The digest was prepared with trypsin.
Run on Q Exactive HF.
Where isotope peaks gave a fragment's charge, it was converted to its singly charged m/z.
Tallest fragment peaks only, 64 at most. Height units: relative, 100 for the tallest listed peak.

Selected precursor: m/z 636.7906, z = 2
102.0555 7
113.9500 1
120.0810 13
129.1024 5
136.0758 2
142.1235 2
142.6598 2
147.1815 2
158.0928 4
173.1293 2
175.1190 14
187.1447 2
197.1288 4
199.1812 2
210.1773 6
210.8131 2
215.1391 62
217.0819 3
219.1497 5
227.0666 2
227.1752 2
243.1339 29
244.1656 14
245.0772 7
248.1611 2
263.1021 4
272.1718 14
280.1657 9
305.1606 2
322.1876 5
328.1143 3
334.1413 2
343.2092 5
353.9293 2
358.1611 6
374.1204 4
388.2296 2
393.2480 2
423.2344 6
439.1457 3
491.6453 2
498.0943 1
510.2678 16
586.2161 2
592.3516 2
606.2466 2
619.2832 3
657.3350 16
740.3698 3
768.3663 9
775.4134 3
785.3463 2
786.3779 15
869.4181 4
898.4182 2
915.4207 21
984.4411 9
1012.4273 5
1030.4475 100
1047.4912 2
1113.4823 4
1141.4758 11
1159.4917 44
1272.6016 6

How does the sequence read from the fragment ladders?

The neutral mass calculated from the precursor m/z 636.7906 and charge 2+ is 1271.567 Da.

The y-ion series, read from the C-terminus, with a start of 19.018 (water plus a proton):
y1 175.1190: +156.1012 = R
y2 322.1876: +147.0686 = F
y3 423.2344: +101.0468 = T
y4 510.2678: +87.0334 = S
y5 657.3350: +147.0672 = F
y6 786.3779: +129.0429 = a gap consistent with E
y7 915.4207: +129.0428 = E
y8 1030.4475: +115.0268 = D
y9 1159.4917: +129.0442 = E
Remaining mass between the last y ion and MH+: 113.08 = L/I

Reading the b ions from the N-terminus, with a proton (1.007) as the start:
b2 243.1339: +242.1266 = tentatively E + L/I, or K + N, order unknown
b3 358.1611: +115.0272 = D

Putting the steps together: LEDE<gap 129.0429>FSTFR. This is not a full sequence. Leu and Ile weigh the same, so both are written L.

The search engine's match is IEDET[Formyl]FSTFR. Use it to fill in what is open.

129.0429 Da is T[Formyl], whose residues add up to 129.043.
The peptide's calculated mass is 1271.567 Da.

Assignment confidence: 90%
Labelled peaks: [(102.0555, "imm(E)"), (120.0810, "imm(F)"), (158.0928, "y1-NH3"), (175.1190, "y1"), (215.1391, "a2"), (217.0819, "internal ED-CO"), (227.0666, "internal ED-H2O"), (243.1339, "b2"), (245.0772, "internal ED"), (305.1606, "y2-NH3"), (322.1876, "y2"), (358.1611, "b3"), (374.1204, "internal EDE"), (423.2344, "y3"), (510.2678, "y4"), (657.3350, "y5"), (768.3663, "y6-H2O"), (786.3779, "y6"), (915.4207, "y7"), (1030.4475, "y8"), (1141.4758, "y9-H2O"), (1159.4917, "y9")]